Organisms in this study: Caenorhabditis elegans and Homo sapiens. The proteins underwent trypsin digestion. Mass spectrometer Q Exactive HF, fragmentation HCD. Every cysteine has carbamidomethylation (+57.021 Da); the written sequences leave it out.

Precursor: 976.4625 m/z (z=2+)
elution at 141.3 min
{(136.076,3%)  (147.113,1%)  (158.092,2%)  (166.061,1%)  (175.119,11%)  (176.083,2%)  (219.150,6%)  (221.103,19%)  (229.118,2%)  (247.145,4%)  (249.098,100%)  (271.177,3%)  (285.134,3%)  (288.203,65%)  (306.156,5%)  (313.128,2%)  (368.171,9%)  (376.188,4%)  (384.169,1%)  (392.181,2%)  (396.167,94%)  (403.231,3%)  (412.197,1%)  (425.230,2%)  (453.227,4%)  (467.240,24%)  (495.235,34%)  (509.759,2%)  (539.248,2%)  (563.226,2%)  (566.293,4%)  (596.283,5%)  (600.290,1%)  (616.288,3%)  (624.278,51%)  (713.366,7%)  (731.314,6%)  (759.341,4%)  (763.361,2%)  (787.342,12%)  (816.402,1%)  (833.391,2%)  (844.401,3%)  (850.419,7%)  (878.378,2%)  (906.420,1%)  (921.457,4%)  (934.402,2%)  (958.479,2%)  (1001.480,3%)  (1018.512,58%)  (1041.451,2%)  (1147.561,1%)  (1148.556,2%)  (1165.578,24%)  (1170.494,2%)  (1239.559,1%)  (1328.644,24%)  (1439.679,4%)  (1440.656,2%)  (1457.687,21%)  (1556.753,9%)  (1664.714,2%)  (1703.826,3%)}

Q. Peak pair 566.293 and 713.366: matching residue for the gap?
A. The observed gap, 147.073, agrees with the residue mass of phenylalanine (F), 147.068.

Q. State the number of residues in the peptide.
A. Residues: 15.

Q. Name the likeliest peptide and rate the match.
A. [Gln->pyro-Glu]-QHFVEYFPAHFYDLR - secure

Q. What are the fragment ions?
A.
| m/z | ion |
|---|---|
| 175.119 | y1 +R |
| 288.203 | y2 +L |
| 403.231 | y3 +D |
| 566.293 | y4 +Y |
| 713.366 | y5 +F |
| 850.419 | y6 +H |
| 921.457 | y7 +A |
| 1018.512 | y8 +P |
| 509.759 | y8++ |
| 1165.578 | y9 +F |
| 1328.644 | y10 +Y |
| 1457.687 | y11 +E |
| 1556.753 | y12 +V |
| 1703.826 | y13 +F |
| 249.098 | b2 +[Gln->pyro-Glu]-QH |
| 396.167 | b3 +F |
| 495.235 | b4 +V |
| 624.278 | b5 +E |
| 787.342 | b6 +Y |
| 934.402 | b7 +F |
| 1239.559 | b10 +PAH |
| 1664.714 | b13 +FYD |
| 158.092 | y1-NH3 |
| 271.177 | y2-NH3 |
| 833.391 | y6-NH3 |
| 1001.480 | y8-NH3 |
| 1147.561 | y9-H2O |
| 1148.556 | y9-NH3 |
| 1439.679 | y11-H2O |
| 1440.656 | y11-NH3 |
| 221.103 | a2 |
| 368.171 | a3 |
| 467.240 | a4 |
| 596.283 | a5 |
| 759.341 | a6 |
| 906.420 | a7 |
| 219.150 | FV-CO internal |
| 229.118 | VE internal |
| 247.145 | FV internal |
| 285.134 | HF internal |
| 306.156 | PAH internal |
| 376.188 | FVE internal |
| 392.181 | VEY internal |
| 453.227 | FPAH internal |
| 539.248 | FVEY internal |
| 563.226 | HFYD internal |
| 616.288 | PAHFY internal |
| 731.314 | PAHFYD internal |
| 136.076 | immonium Y |